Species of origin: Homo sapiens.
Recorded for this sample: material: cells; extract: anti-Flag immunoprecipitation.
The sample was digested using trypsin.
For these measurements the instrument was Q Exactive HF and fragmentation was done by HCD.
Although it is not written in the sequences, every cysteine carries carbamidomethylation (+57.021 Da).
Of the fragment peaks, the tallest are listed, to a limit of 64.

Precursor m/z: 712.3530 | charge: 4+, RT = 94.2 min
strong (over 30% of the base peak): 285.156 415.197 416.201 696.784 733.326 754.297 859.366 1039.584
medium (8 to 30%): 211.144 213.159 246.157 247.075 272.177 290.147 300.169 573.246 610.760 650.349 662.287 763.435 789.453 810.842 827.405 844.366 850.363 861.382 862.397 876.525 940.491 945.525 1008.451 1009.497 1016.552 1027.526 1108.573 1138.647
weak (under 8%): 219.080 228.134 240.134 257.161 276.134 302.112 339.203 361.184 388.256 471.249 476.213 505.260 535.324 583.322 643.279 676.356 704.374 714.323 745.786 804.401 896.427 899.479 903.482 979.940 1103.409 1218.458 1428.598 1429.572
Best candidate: VIFWSALAGAIPLN(+0.98)GDSEEEANRDDR
Est. probability: 90%
Also possible: none in contention
Formula: C123H188N34O44 | Precursor error: +10.9 ppm | Cleavages seen: 11 of 25 | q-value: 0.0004 | Protein: Large subunit GTPase 1 homolog (LSG1, Q9H089) | Position in protein: 236-261 | Order not fixed by the main ion series: V1-I2, F3-A6, L7-A8, G15-D16, S17-D24, D25-R26
Identified fragments: 213.159 b2, 290.147 y2, 339.203 int(GAIP), 573.246 y15³⁺, 610.760 y10²⁺, 696.784 y12²⁺, 704.374 b6, 745.786 y13-NH3²⁺, 754.297 y13²⁺, 810.842 y14²⁺, 850.363 y15-H2O²⁺, 859.366 y15²⁺, 945.525 b9, 979.940 y18²⁺, 1016.552 b10